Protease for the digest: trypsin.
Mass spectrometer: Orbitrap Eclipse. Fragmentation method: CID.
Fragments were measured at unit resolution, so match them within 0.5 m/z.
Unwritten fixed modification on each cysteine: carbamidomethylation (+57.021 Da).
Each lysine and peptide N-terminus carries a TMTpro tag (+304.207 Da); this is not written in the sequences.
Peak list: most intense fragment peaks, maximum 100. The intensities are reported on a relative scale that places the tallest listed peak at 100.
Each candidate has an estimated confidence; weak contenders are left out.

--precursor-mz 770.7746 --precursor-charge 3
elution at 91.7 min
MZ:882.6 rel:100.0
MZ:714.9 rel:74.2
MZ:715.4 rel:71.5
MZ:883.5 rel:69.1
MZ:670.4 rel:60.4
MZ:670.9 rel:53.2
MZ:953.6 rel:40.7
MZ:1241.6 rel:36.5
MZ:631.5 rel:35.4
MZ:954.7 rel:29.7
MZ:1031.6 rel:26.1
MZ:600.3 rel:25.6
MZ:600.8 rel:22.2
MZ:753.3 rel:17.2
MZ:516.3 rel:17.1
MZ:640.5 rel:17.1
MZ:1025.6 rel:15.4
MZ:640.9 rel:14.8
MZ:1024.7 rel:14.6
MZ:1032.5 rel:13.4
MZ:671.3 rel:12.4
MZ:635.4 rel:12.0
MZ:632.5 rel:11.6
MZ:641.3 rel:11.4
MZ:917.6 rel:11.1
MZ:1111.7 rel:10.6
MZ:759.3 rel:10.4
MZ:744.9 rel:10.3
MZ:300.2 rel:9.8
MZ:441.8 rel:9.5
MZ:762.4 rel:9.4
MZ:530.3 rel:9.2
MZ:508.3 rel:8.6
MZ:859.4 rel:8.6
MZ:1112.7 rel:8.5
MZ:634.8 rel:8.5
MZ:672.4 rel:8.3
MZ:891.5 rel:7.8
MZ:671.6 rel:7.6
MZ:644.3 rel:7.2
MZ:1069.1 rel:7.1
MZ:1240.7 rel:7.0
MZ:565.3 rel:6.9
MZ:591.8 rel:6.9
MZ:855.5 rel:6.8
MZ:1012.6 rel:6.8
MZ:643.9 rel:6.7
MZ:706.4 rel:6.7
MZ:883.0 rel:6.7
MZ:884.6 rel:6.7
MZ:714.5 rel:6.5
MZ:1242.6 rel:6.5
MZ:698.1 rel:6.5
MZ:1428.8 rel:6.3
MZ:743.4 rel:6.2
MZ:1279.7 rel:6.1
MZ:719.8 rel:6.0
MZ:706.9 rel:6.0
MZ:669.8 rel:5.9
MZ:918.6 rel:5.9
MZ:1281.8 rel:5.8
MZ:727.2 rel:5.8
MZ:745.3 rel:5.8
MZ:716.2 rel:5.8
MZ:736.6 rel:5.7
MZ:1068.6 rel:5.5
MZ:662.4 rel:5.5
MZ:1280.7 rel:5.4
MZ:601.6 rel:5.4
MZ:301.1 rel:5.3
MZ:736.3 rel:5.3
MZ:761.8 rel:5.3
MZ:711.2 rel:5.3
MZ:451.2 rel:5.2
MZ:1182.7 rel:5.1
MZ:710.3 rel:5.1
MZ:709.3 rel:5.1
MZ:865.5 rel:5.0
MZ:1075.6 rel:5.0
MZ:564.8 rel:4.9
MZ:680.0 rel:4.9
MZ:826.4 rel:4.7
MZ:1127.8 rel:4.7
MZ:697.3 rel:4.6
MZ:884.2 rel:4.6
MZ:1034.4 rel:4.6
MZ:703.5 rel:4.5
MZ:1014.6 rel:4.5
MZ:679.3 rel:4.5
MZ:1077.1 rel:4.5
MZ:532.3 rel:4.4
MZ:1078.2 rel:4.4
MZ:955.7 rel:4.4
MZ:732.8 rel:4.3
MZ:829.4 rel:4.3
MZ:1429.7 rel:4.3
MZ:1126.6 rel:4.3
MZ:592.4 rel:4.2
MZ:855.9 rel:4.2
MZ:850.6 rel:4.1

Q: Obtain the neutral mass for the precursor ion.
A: By the relation M = (m/z − 1.00728) × 3, M is 2309.302 Da.

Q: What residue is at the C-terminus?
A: Arginine [R].

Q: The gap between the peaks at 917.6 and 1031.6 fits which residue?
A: Measured gap 114.0 versus residue mass 114.0: a match to asparagine (N).

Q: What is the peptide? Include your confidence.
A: NLVTGQNPASAAPLAAELLR [high]

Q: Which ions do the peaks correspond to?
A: 530.3 is y4, 672.4 is y6, 882.6 is y8, 441.8 is y8++, 953.6 is y9, 1024.7 is y10, 1111.7 is y11, 1279.7 is y13, 640.5 is y13++, 532.3 is b2, 631.5 is b3, 917.6 is b6, 1031.6 is b7, 516.3 is b7++, 600.3 is b9++, 643.9 is b10++, 1428.8 is b12, 714.9 is b12++, 855.5 is b15++, 714.5 is b4-H2O, 1014.6 is b7-NH3, 670.4 is b11-H2O++, 632.5 is b3 13C, 918.6 is b6 13C, 954.7 is y9 13C, 1032.5 is b7 13C, 1112.7 is y11 13C, 1280.7 is y13 13C, 1429.7 is b12 13C

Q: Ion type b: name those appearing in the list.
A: b2, b3, b6, b7, b9, b10, b12 and b15.

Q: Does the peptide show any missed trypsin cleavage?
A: None were missed.

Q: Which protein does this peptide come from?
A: ThiJ/PfpI family protein (KY5_0470, A0A291Q1V6), residues 209 to 228.